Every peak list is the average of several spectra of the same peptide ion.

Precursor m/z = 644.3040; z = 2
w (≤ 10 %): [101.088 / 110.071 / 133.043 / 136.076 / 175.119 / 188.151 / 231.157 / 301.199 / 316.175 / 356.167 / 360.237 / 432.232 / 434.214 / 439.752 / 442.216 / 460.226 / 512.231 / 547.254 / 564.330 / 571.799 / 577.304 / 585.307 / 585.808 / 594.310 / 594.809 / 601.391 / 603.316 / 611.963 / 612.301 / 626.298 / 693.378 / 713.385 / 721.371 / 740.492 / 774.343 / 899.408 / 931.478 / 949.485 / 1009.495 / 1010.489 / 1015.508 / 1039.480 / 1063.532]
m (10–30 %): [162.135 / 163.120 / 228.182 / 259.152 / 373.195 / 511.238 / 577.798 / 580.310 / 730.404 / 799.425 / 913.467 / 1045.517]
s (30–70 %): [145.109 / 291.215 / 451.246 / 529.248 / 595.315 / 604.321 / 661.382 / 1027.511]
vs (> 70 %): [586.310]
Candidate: (+144.10)-NGGSS(+79.97)PLC(+57.02)K(+144.10) (confidence 0.98)
Modified residues: an iTRAQ 4-plex tag on the N-terminus, phosphorylation on S5, carbamidomethylation on C8 and an iTRAQ 4-plex tag on K9
Elemental formula: C44[13C]6H87N14[15N]2O19PS
Theoretical neutral mass: 1286.5934 Da
Share of listed intensity explained: 46%
Identified fragments:
291.215,y(1)+ +K(+144.10)
451.246,y(2)+ +C(+57.02)
564.330,y(3)+ +L
661.382,y(4)+ +P
259.152,b(1)+ +(+144.10)-N
316.175,b(2)+ +G
373.195,b(3)+ +G
460.226,b(4)+ +S
730.404,y(5)-H3PO4+
931.478,y(8)-H3PO4+
356.167,b(3)-NH3+
442.216,b(4)-H2O+
529.248,b(5)-H3PO4+
626.298,b(6)-H3PO4+
899.408,b(8)-H3PO4+
231.157,a(1)+
432.232,a(4)+
595.315,p-H3PO4++
133.043,Imm-C(cam)
145.109,tag ion

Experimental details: Organism(s): Mus musculus. MS2 fragmentation method: HCD.